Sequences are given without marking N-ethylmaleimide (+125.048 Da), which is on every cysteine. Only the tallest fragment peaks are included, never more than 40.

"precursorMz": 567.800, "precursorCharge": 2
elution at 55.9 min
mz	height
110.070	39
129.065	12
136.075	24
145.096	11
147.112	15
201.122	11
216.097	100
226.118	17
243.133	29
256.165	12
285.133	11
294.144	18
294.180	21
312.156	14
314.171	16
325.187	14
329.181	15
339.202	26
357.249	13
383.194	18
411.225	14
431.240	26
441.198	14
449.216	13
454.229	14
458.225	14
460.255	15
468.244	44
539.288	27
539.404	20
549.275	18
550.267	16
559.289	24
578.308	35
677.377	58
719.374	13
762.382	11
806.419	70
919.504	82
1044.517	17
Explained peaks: y1 = 147.112 | y2 = 294.180 | y3 = 431.240 | y4 = 578.308 | y5 = 677.377 | y6 = 806.419 | y7 = 919.504 | y7 2+ = 460.255 | b2 = 216.097 | b3 = 329.181 | b4 = 458.225 | b3-NH3 = 312.156 | b4-NH3 = 441.198 | prec-NH3 2+ = 559.289 | internal LE = 243.133 | internal FH = 285.133 | H immonium = 110.070
Possible identities: {"TNLEVFHFK": "almost certain"}
Mods: none
Chemical formula: C54H79N13O14
Theoretical neutral mass: 1133.5869 Da
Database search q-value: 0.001
Termini: one end was not made by the enzyme
Order not shown by the fragments: T1-N2

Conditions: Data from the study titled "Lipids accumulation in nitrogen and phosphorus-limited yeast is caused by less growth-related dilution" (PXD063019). The study covers Yarrowia lipolytica and Rhodotorula toruloides. The proteins underwent trypsin digestion. How were the ions fragmented? By HCD.